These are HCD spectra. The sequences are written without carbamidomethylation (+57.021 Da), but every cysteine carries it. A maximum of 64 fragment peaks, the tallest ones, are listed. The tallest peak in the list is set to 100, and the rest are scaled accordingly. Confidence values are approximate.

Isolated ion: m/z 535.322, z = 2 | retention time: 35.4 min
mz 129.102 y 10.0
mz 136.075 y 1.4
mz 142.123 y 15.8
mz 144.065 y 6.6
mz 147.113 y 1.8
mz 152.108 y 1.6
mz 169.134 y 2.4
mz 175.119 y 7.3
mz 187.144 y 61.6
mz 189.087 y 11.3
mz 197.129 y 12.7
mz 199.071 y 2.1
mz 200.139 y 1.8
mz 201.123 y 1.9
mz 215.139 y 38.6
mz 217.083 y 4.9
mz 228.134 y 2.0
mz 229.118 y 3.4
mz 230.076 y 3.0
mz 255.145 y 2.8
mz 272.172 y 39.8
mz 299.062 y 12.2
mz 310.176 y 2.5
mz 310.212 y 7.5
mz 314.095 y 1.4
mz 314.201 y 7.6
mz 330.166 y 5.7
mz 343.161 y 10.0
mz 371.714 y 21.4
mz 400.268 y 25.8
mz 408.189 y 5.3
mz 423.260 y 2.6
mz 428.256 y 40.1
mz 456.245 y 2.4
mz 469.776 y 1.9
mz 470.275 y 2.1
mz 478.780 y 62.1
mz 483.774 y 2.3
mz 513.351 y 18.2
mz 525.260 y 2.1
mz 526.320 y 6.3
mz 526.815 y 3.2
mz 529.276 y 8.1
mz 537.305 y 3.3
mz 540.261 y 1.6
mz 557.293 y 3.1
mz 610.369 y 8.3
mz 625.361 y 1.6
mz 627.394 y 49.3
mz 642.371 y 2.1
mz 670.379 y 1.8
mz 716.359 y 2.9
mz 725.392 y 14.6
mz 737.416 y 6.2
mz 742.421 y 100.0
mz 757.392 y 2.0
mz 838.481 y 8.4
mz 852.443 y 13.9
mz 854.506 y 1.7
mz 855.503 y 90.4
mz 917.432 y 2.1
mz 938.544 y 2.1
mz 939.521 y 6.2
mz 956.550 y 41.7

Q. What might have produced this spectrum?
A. ITIN[+0.9840]NLKPR [confident]

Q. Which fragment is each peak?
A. 175.12: y1, 187.14: a2, 197.13: b2-H2O, 200.14: int NL-CO, 201.12: int IN[+0.9840]-CO, 215.14: b2, 228.13: int NL, 229.12: int IN[+0.9840], 230.08: int N[+0.9840]N, 255.15: y2-NH3, 272.17: y2, 310.21: b3-H2O, 314.20: y5^2, 330.17: int TIN[+0.9840], 343.16: int IN[+0.9840]N, 371.71: y6^2, 400.27: y3, 428.26: y7^2, 456.25: int IN[+0.9840]NL, 469.78: y8-H2O^2, 470.28: y8-H2O^2 M+1, 478.78: y8^2, 513.35: y4, 526.32: parent-H2O^2, 540.26: b5-NH3, 557.29: b5, 610.37: y5-NH3, 627.39: y5, 670.38: b6, 725.39: y6-NH3, 742.42: y6, 838.48: y7-NH3, 855.50: y7, 938.54: y8-H2O, 939.52: y8-NH3, 956.55: y8

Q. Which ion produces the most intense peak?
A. The identity of the m/z 742.421 peak is y6: the last 6 residues (NNLKPR), charge 1+.

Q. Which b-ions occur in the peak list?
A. b2, b5 and b6.

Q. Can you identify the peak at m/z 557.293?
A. mz=557.293; ion=b5; description=the first 5 residues (ITINN), charge 1+